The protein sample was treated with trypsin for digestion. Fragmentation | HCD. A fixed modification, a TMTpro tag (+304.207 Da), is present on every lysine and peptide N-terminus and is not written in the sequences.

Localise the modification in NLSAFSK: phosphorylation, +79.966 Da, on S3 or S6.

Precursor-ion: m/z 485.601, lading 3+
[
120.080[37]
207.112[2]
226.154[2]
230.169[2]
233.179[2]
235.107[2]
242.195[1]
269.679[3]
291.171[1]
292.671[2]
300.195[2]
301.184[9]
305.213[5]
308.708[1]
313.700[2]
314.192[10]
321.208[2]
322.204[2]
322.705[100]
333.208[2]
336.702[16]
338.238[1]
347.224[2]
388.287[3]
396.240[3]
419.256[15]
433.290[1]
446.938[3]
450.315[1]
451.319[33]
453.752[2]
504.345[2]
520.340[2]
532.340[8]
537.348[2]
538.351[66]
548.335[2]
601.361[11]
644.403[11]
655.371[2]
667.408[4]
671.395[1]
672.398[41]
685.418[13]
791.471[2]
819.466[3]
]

On the basis of y2 2+ at 269.679, y2 at 538.351 and y3 at 685.418, the site that fits is S3, not S6. The modification is placed on S3, which gives NLS(+79.97)AFSK.

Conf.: 99%
Assigned peaks: 451.319: y1 | 538.351: y2 | 269.679: y2 2+ | 685.418: y3 | 419.256: b1 | 532.340: b2 | 520.340: y2-H2O | 667.408: y3-H2O | 601.361: b3-H3PO4 | 672.398: b4-H3PO4 | 819.466: b5-H3PO4 | 504.345: a2 | 207.112: int FS-CO | 235.107: int FS | 120.080: Imm-F | 305.213: cleaved tag